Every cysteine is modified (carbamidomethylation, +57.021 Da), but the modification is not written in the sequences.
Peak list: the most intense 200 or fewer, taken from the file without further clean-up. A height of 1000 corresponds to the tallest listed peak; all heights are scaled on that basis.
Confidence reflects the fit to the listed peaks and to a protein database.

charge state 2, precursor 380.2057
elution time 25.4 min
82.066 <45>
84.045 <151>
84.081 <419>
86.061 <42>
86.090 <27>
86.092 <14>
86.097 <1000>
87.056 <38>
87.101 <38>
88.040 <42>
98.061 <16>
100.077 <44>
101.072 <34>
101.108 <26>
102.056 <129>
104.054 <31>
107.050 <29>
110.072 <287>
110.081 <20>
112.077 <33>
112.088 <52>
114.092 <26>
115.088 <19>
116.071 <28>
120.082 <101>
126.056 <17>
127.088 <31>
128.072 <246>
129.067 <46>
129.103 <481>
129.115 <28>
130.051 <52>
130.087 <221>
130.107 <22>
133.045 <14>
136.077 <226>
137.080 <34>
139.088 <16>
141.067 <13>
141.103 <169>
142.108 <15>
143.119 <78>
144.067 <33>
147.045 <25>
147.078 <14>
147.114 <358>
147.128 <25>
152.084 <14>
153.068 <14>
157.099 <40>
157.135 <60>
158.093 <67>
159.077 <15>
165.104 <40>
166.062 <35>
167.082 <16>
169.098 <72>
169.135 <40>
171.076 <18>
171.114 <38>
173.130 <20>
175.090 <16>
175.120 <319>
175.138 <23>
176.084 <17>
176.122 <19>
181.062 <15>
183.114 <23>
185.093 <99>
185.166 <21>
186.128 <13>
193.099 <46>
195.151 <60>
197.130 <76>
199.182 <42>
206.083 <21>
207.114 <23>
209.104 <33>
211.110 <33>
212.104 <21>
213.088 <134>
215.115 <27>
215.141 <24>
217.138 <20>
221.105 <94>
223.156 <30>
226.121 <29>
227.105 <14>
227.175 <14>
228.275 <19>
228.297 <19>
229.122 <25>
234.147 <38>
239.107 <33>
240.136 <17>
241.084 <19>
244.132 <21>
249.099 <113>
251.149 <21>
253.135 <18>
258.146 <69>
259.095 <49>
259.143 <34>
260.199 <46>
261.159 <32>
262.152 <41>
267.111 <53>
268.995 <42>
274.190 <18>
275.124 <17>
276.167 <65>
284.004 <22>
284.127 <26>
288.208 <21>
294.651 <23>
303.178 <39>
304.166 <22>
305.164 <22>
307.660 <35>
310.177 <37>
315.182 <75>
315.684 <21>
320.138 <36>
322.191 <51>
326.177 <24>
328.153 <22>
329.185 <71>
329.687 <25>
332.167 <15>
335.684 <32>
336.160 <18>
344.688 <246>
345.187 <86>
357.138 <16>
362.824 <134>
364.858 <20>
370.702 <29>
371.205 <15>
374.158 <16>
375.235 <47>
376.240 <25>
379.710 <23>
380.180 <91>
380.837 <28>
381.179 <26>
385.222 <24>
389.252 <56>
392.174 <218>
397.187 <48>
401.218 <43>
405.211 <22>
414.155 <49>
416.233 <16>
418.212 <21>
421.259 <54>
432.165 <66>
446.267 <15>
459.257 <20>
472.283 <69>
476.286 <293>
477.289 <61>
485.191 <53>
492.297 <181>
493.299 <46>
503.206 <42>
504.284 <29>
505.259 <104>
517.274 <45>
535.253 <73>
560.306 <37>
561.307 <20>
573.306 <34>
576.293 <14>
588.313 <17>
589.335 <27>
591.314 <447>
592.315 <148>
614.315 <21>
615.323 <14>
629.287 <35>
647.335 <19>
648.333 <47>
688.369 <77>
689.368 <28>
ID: APDSITR 99%
Error: +6.0 ppm | Intensity explained: 30% | Bonds covered: 6 of 6 | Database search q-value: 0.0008 | Order taken from the database: none
Fragment ions:
mz,ion
86.097,immonium L/I
87.101,immonium L/I iso1
88.040,immonium D
112.088,immonium R-NH3
129.115,immonium R
141.103,a2+
142.108,a2+ iso1
158.093,y1-NH3+
169.098,b2+
175.120,y1+
176.122,y1+ iso1
259.143,y2-NH3+
276.167,y2+
284.127,b3+
335.684,y6-H2O++
344.688,y6++
345.187,y6++ iso1
389.252,y3+
459.257,y4-NH3+
476.286,y4+
477.289,y4+ iso1
573.306,y5-H2O+
591.314,y5+
592.315,y5+ iso1
688.369,y6+
689.368,y6+ iso1

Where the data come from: Material from Bombyx mori was analysed. The sample was digested using trypsin. Spectra were acquired by HCD fragmentation; the instrument was Orbitrap Exploris 480.